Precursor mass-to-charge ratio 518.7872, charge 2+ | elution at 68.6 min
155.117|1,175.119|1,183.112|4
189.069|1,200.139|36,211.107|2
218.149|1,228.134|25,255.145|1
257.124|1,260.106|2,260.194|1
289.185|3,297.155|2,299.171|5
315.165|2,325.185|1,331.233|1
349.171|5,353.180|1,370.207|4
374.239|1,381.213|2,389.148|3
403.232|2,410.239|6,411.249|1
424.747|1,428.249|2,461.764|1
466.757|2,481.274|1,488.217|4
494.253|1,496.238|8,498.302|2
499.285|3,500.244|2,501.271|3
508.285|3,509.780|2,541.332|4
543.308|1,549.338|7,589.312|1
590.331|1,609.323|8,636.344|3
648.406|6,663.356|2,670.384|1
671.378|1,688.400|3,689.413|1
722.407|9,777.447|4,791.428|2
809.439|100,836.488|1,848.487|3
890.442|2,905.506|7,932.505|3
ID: NISLIFSDK, probability 0.99
Theoretical neutral mass: 1035.5601 Da; Precursor error: -0.2 ppm; Intensity explained: 67%; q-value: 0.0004; Neutral mass: 1035.560 Da; Residues whose order the peaks leave open: S7-K9
Peak annotations: a2 = 200.139 | b2-NH3 = 211.107 | b2 = 228.134 | b3-H2O = 297.155 | b3 = 315.165 | y3 = 349.171 | b4-H2O = 410.239 | b4 = 428.249 | y8^2 = 461.764 | y4 = 496.238 | p-H2O^2 = 509.780 | b5 = 541.332 | y5 = 609.323 | b6-H2O = 670.384 | b6-NH3 = 671.378 | b6 = 688.400 | y6 = 722.407 | y7-H2O = 791.428 | y7 = 809.439

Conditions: Digested with trypsin. How were the spectra acquired? On LTQ Orbitrap Velos, using CID.